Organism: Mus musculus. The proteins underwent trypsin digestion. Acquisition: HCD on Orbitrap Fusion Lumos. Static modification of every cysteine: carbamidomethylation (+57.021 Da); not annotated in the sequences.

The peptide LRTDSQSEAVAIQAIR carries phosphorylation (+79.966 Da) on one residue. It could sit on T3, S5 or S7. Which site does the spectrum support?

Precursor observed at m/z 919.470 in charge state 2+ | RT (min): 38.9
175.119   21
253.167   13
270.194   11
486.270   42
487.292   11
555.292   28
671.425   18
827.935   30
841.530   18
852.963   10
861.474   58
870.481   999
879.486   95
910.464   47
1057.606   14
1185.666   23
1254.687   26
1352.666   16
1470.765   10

Checked against b4 at 486.270 and y12 at 1352.666: S5 fits, no fit for T3. ion(s): y10 at 1057.606 and y11 at 1185.666 | fits: S5 | does not fit: S7. The modification resides on S5; written in full, LRTDS[Phospho]QSEAVAIQAIR.

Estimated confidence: 99%
Peak annotations:
870.481,precursor-98^2
910.464,precursor-18^2
486.270,b4
555.292,b5-98
1254.687,y12-98
1185.666,y11
175.119,y1
841.530,y8
671.425,y6
1352.666,y12
1057.606,y10
253.167,b2-17
270.194,b2
1470.765,y14-98